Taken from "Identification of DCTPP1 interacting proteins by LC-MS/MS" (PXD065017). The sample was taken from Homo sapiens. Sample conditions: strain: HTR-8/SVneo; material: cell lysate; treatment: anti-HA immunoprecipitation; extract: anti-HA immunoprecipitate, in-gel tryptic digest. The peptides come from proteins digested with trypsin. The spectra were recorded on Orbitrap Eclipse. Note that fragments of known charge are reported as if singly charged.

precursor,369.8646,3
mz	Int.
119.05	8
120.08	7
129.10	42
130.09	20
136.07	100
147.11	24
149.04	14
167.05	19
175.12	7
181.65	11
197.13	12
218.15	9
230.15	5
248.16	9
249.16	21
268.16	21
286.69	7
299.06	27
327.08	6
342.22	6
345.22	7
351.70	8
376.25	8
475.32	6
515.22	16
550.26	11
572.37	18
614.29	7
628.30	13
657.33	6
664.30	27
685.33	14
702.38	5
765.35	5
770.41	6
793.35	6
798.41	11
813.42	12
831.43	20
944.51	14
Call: YIENRDVAK
Confidence: 99%
PTMs: none
Formula: C48H78N14O16
Calculated monoisotopic mass: 1106.5720 Da
Precursor mass error: -0.0 ppm
Bonds covered: 5 of 8
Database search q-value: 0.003
Neutral mass: 1106.572 Da
Assigned peaks:
y(1)-H2O+: 129.10
y(1)-NH3+: 130.09
imm(Y): 136.07
y(1)+: 147.11
y(2)+: 218.15
a(2)+: 249.16
y(6)++: 351.70
int ENRD: 515.22
y(6)+: 702.38
y(7)-H2O+: 813.42
y(7)+: 831.43
y(8)+: 944.51